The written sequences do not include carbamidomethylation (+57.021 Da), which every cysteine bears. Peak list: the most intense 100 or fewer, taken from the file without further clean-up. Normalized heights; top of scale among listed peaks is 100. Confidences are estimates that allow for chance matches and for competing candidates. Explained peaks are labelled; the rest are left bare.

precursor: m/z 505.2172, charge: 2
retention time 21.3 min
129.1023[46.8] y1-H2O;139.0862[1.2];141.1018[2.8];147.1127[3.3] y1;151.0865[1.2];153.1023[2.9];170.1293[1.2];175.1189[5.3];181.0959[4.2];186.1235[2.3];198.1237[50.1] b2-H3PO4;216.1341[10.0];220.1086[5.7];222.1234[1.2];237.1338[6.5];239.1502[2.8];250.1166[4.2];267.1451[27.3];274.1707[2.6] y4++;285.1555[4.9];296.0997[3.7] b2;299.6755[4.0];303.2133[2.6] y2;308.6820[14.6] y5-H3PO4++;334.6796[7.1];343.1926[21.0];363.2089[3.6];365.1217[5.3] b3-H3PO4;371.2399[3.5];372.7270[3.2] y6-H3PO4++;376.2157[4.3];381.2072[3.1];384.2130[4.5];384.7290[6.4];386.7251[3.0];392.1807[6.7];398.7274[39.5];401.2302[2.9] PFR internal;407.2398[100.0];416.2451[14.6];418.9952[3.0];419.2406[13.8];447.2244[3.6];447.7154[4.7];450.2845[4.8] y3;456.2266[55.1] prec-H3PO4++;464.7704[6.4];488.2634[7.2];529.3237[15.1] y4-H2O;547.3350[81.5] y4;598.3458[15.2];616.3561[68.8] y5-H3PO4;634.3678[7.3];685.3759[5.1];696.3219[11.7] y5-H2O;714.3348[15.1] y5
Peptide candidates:
#1 S[Phospho]KS[Phospho]PFRK, 99%
Precursor mass error: +0.3 ppm
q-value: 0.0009
Species: Homo sapiens

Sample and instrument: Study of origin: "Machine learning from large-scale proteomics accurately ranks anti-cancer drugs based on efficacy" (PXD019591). The sample derives from Homo sapiens. Sample details: material: cancer cell line. Protease: trypsin. The data come from Q Exactive Plus.